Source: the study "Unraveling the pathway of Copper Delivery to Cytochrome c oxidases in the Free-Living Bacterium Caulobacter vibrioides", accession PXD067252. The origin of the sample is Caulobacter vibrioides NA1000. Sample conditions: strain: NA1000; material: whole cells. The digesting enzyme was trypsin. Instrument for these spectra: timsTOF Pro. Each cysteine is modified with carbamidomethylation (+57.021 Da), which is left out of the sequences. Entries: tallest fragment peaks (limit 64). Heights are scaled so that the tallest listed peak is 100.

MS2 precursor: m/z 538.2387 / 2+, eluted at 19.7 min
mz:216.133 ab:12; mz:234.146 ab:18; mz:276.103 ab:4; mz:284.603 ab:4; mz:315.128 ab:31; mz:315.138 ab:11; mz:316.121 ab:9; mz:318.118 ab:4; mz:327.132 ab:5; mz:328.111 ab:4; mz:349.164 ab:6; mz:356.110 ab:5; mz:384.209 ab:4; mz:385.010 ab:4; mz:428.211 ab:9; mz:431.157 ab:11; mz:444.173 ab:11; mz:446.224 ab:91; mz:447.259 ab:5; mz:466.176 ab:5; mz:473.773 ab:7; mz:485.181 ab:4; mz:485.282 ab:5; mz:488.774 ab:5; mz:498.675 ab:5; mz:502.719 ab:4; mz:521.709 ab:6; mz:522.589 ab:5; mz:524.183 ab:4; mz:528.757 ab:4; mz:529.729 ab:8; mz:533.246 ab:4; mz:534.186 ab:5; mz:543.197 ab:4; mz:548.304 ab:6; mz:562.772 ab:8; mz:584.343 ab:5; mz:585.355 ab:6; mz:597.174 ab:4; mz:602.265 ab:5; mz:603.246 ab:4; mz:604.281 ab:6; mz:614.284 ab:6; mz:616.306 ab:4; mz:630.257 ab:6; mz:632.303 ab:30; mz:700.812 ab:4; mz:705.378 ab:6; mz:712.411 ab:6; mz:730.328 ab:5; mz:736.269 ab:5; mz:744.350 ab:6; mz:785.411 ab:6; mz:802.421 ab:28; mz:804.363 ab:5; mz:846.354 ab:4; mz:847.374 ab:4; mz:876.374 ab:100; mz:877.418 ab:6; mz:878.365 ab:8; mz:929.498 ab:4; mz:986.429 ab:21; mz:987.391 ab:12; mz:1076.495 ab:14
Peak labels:
m/z 234.146: y2
m/z 446.224: y4
m/z 632.303: y5
m/z 876.374: y7
m/z 502.719: y8++
m/z 315.128: b3
m/z 444.173: b4
m/z 630.257: b5
m/z 216.133: y2-H2O
m/z 428.211: y4-H2O
m/z 986.429: y8-H2O
m/z 529.729: precursor-NH3++
m/z 431.157: int DEW
Ranking:
* AQDEWPDSK (prob. 0.99)
Mods: none
Elemental formula: C46H66N12O18
Mass error: +1.0 ppm
Matched intensity: 54%
Bonds covered: 6 of 8
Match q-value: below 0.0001
Protein: AcrB-family cation/multidrug efflux pump (CCNA_02809, A0A0H3CBK5)
Precursor neutral mass: 1074.463 Da